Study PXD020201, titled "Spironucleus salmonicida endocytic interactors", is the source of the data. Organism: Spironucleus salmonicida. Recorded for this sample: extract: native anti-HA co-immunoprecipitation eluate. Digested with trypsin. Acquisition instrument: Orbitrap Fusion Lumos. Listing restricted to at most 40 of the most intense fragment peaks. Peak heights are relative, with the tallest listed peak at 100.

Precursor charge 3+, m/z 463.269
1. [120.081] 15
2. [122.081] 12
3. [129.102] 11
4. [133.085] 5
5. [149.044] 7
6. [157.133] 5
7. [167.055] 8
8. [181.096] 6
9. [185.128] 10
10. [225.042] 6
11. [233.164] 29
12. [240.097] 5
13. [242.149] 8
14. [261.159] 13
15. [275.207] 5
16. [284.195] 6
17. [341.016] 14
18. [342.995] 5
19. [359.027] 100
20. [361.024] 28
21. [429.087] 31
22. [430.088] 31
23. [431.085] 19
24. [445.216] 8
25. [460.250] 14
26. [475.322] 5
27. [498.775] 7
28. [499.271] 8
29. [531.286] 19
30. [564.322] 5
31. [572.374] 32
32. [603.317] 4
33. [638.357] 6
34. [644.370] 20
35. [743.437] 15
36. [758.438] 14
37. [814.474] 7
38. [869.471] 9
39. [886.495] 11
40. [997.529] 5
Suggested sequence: LFIQQGEPTVKK, 0.99
Formula: C64H106N16O18
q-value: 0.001
Protein match: Adaptor complexes medium subunit family protein (SS50377_15602, V6LJ48)
Protein positions: 132-143
Neutral mass: 1386.785 Da
Residues whose order the peaks leave open: L1-F2, I3-Q4, G6-E7, T9-V10
Fragment ions: 120.08 -> immonium F, 129.10 -> y1-H2O+, 233.16 -> a2+, 261.16 -> b2+, 275.21 -> y2+, 475.32 -> y4+, 498.78 -> y9-H2O++, 499.27 -> y9-NH3++, 564.32 -> y10++, 572.37 -> y5+, 758.44 -> y7+, 869.47 -> y8-NH3+, 886.50 -> y8+, 997.53 -> y9-NH3+